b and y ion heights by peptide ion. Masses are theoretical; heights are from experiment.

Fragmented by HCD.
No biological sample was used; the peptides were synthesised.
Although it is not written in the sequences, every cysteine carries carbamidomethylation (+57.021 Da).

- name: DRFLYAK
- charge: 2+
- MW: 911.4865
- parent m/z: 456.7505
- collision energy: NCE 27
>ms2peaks
399.237: 100.0 y6 2+; 147.113: 92.1 y1
766.388: 89.3 b6; 695.351: 75.1 b5
218.150: 50.2 y2; 532.288: 46.4 b4
381.213: 15.6 y3; 641.366: 7.4 y5
272.135: 6.4 b2; 419.204: 6.1 b3
494.297: 2.9 y4; 348.179: 2.7 b5 2+
383.698: 1.3 b6 2+; 266.648: 0.9 b4 2+

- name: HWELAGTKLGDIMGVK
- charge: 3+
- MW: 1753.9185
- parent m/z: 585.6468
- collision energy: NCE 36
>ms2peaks
324.146: 100.0 b2; 719.376: 96.5 y7
832.460: 84.3 y8; 147.113: 71.1 y1
303.203: 48.7 y3; 566.272: 39.9 b4
434.243: 33.7 y4; 547.327: 32.8 y5
637.309: 30.9 b5; 694.331: 30.4 b6
795.378: 25.4 b7; 246.181: 22.5 y2
960.555: 18.0 y9; 604.807: 9.1 b11 2+
1118.624: 9.0 y11; 809.437: 8.6 y15 2+
662.354: 8.3 y6; 518.782: 6.0 b9 2+
716.397: 6.0 y14 2+; 227.098: 4.5 b3 2+

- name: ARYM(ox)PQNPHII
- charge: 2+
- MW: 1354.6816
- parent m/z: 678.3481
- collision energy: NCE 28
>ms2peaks
556.259: 100.0 b9 2+; 612.801: 45.8 b10 2+
877.398: 40.6 b7; 439.203: 15.5 b7 2+
479.298: 12.9 y4; 538.244: 9.9 b4
818.452: 7.0 y7; 1111.510: 5.8 b9
763.356: 4.9 b6; 487.729: 4.7 b8 2+
245.186: 3.3 y2; 593.341: 2.9 y5

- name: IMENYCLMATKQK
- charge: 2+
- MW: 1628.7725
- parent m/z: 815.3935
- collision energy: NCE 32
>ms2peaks
979.506: 100.0 y8; 575.351: 67.4 y5
245.132: 65.0 b2; 819.476: 62.9 y7
1385.655: 58.7 y11; 1142.570: 57.2 y9
706.392: 56.6 y6; 693.331: 55.0 y11 2+
1256.613: 51.1 y10; 504.314: 26.9 y4
275.171: 18.9 y2; 147.113: 18.7 y1
403.266: 18.0 y3

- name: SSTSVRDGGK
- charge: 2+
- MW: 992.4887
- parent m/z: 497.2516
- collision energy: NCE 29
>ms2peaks
819.432: 100.0 y8; 410.220: 96.4 y8 2+
718.384: 91.7 y7; 261.156: 77.0 y3
453.736: 62.5 y9 2+; 733.348: 51.8 b7
147.113: 50.5 y1; 175.071: 39.0 b2
631.352: 28.4 y6; 847.390: 28.0 b9
532.284: 24.8 y5; 906.464: 9.4 y9
790.369: 8.5 b8; 359.696: 7.9 y7 2+
618.321: 7.2 b6; 204.134: 7.0 y2

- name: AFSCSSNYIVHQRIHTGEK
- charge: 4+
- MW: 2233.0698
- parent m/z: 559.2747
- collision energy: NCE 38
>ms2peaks
884.958: 100.0 y15 2+; 602.831: 87.9 y10 2+
147.113: 83.9 y1; 434.225: 81.7 y4
553.297: 80.5 y9 2+; 219.113: 77.5 b2
659.373: 72.2 y11 2+; 1105.586: 65.9 y9
841.442: 61.0 y14 2+; 333.177: 50.7 y3
740.905: 46.1 y12 2+; 1204.655: 39.9 y10
968.527: 39.0 y8; 571.283: 38.3 y5
797.926: 33.1 y13 2+; 840.469: 30.6 y7
684.367: 22.5 y6; 832.404: 18.1 b14 2+
590.308: 17.0 y15 3+; 484.767: 17.0 y8 2+
276.155: 14.7 y2

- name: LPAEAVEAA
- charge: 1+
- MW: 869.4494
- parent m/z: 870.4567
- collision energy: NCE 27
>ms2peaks
581.329: 100.0 b6; 710.372: 91.6 b7
482.261: 83.8 b5; 781.409: 54.8 b8
411.224: 40.8 b4; 757.373: 13.8 y8
211.144: 9.5 b2; 282.181: 8.9 b3
589.283: 4.3 y6; 290.135: 3.3 y3
389.203: 2.1 y4; 460.240: 1.8 y5
660.320: 1.4 y7; 161.092: 0.9 y2

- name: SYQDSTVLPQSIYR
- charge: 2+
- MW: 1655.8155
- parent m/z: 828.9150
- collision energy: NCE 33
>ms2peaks
763.410: 100.0 y6; 876.494: 48.7 y7
975.562: 24.4 y8; 1278.669: 21.5 y11
1163.642: 18.5 y10; 1076.610: 16.7 y9
251.103: 9.2 b2; 494.188: 8.6 b4
338.182: 5.9 y2; 175.119: 5.8 y1
538.298: 4.7 y4; 379.161: 4.5 b3
1406.727: 3.4 y12; 451.266: 2.1 y3
666.357: 2.1 y5; 581.220: 1.7 b5
682.268: 1.3 b6; 781.336: 0.7 b7
438.751: 0.6 y7 2+; 894.420: 0.6 b8

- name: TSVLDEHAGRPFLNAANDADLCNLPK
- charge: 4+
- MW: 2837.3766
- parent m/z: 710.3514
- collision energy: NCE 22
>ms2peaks
859.434: 100.0 y7; 631.323: 95.2 y5
244.166: 93.9 y2; 636.978: 82.2 b18 3+
840.429: 80.1 b16 2+; 804.910: 68.5 b15 2+
954.964: 57.1 b18 2+; 1047.996: 48.8 b20 2+
744.407: 43.9 y6; 536.943: 31.6 b15 3+
769.392: 27.7 b14 2+; 930.471: 25.2 y8
897.450: 21.4 b17 2+; 372.707: 21.1 y6 2+
189.087: 19.8 b2; 865.747: 17.8 b24 3+
699.000: 17.0 b20 3+; 1045.498: 17.0 y9
990.482: 16.6 b19 2+; 1159.541: 15.4 y10
598.636: 15.4 b17 3+; 660.657: 13.8 b19 3+
580.274: 12.1 y10 2+; 430.221: 11.9 y7 2+
513.263: 11.7 b14 3+; 465.739: 11.5 y8 2+
471.293: 11.4 y4; 1104.538: 10.9 b21 2+
560.622: 10.1 b16 3+; 147.113: 9.7 y1
884.106: 8.3 y24 3+; 357.250: 7.9 y3
712.370: 7.0 b13 2+; 851.083: 6.3 y23 3+
1241.574: 5.7 b23 2+; 316.165: 5.6 y5 2+
523.253: 5.2 y9 2+; 288.155: 5.0 b3
533.767: 3.6 b10 2+; 736.694: 3.5 b21 3+
516.266: 3.3 b5; 686.346: 3.2 y19 3+
782.368: 3.2 b7; 615.793: 2.8 y11 2+
775.046: 2.7 y21 3+; 853.405: 2.7 b8
401.239: 1.7 b4

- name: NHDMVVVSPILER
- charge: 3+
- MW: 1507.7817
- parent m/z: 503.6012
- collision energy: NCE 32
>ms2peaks
627.382: 100.0 y5; 597.245: 82.1 b5
696.313: 65.4 b6; 714.414: 64.5 y6
314.195: 52.5 y5 2+; 498.177: 38.0 b4
417.246: 34.8 y3; 530.330: 29.1 y4
813.483: 23.6 y7; 367.136: 19.5 b3
252.109: 18.6 b2; 175.119: 17.9 y1
357.711: 10.1 y6 2+; 795.382: 8.2 b7
304.162: 6.4 y2; 348.660: 3.7 b6 2+
912.551: 2.3 y8; 441.711: 1.8 b8 2+
882.414: 1.4 b8; 299.126: 1.3 b5 2+
265.668: 0.8 y4 2+; 398.195: 0.3 b7 2+
249.592: 0.3 b4 2+

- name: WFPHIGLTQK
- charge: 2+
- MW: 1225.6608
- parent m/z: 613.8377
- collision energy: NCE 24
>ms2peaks
447.264: 100.0 y8 2+; 893.520: 58.7 y8
334.155: 17.9 b2; 546.325: 7.0 y5
520.798: 6.9 y9 2+; 659.409: 5.6 y6
398.737: 4.4 y7 2+; 796.468: 3.9 y7
681.351: 2.3 b5; 147.113: 2.3 y1
568.267: 1.5 b4; 376.219: 1.5 y3
1040.589: 1.2 y9; 1080.562: 1.2 b9
851.456: 1.0 b7; 275.171: 0.8 y2
952.504: 0.8 b8; 489.303: 0.5 y4
431.208: 0.5 b3; 540.785: 0.4 b9 2+
738.372: 0.4 b6

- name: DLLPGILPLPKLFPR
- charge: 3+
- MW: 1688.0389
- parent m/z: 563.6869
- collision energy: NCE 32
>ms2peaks
229.118: 100.0 b2; 674.429: 61.5 y12 2+
967.609: 47.1 y8; 484.308: 21.1 y8 2+
379.240: 17.7 y6 2+; 625.903: 16.2 y11 2+
540.850: 16.2 y9 2+; 757.472: 12.9 y6
342.202: 11.1 b3; 532.324: 4.7 y4
1080.693: 4.3 y9; 597.392: 3.8 y10 2+
272.172: 3.7 y2; 419.240: 3.7 y3
730.971: 2.8 y13 2+; 870.556: 2.1 y7
660.419: 1.6 y5; 435.782: 1.5 y7 2+
175.119: 1.2 y1; 1250.798: 0.9 y11
330.713: 0.6 y5 2+; 1193.777: 0.5 y10
439.255: 0.3 b4; 266.666: 0.2 y4 2+
496.277: 0.1 b5; 609.361: 0.1 b6
722.445: 0.1 b7

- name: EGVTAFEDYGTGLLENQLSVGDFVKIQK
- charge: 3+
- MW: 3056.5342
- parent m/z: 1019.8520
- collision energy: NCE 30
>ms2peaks
1120.636: 100.0 y10; 187.071: 90.7 b2
1023.565: 86.5 y19 2+; 934.536: 83.1 y8
1227.132: 66.7 y22 2+; 516.350: 64.5 y4
1300.666: 59.6 y23 2+; 286.140: 52.0 b3
1162.610: 50.6 y21 2+; 388.255: 50.3 y3
275.171: 50.1 y2; 1386.708: 49.6 y25 2+
458.225: 46.6 b5; 1336.184: 43.7 y24 2+
387.187: 43.2 b4; 1033.604: 42.5 y9
944.531: 41.8 y17 2+; 1105.097: 40.1 y20 2+
762.487: 33.1 y6; 1233.720: 30.5 y11
605.293: 30.3 b6; 995.054: 26.1 y18 2+
1475.822: 25.5 y13; 1604.864: 25.3 y14
615.419: 24.8 y5; 147.113: 21.6 y1
877.514: 21.3 y7; 859.478: 19.6 y15 2+
1717.948: 15.9 y15; 738.414: 14.7 y13 2+
802.936: 14.1 y14 2+; 734.336: 12.6 b7

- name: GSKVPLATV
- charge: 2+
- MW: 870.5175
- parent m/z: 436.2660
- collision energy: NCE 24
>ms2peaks
653.398: 100.0 b7; 219.134: 81.9 y2
754.446: 51.4 b8; 118.086: 37.1 y1
377.727: 31.6 b8 2+; 372.224: 26.0 b4
582.361: 25.7 b6; 500.308: 16.4 y5
327.203: 10.1 b7 2+; 727.471: 8.4 y7
273.156: 7.4 b3; 290.171: 5.7 y3
599.376: 5.2 y6; 145.061: 3.9 b2
469.277: 3.0 b5